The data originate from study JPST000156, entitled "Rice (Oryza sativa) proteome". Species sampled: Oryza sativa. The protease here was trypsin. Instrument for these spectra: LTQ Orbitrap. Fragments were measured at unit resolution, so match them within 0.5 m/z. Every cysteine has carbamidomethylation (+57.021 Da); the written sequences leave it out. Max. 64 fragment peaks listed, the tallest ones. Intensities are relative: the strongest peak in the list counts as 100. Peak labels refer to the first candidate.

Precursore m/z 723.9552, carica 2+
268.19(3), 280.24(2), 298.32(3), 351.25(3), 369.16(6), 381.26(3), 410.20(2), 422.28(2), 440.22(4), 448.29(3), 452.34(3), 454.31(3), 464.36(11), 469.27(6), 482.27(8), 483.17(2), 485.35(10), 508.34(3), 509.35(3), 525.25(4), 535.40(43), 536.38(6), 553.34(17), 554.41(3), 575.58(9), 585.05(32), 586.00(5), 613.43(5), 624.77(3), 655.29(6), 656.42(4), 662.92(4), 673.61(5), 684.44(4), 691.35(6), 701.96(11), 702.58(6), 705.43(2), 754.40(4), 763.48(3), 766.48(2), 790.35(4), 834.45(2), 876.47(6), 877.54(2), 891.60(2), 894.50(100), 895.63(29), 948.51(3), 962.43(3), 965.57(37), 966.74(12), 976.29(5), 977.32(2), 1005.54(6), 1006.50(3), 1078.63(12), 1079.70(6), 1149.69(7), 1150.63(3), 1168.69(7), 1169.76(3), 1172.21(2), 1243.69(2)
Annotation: [(485.35, "y5"), (613.43, "y6 +K"), (684.44, "y7 +A"), (894.50, "y9 +PI"), (965.57, "y10 +A"), (1078.63, "y11 +L"), (1149.69, "y12 +A"), (575.58, "y12^2"), (369.16, "b4"), (482.27, "b5 +L"), (553.34, "b6 +A"), (763.48, "b8 +PI"), (834.45, "b9 +A"), (962.43, "b10 +K"), (1243.69, "b13 +PLA"), (948.51, "y10-NH3"), (280.24, "b3-H2O"), (351.25, "b4-H2O"), (464.36, "b5-H2O"), (535.40, "b6-H2O"), (454.31, "a5"), (525.25, "a6"), (483.17, "b5+i"), (536.38, "b6-H2O+i"), (554.41, "b6+i"), (895.63, "y9+i"), (966.74, "y10+i"), (1079.70, "y11+i"), (1150.63, "y12+i")]
Peptide: TPVALAPIAKPLAGK, confident, 99%
Mods: none; Chemical formula: C68H119N17O17; Monoisotopic mass: 1445.8970 Da; Intensity explained: 68%; Bonds covered: 8 of 14; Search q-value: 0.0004; From protein: H/ACA ribonucleoprotein complex subunit 2 (Os06g0274200, B9FSQ2); Taxon: Oryza sativa; Residues whose order the peaks leave open: T1-V3, P7-I8, P11-A13, G14-K15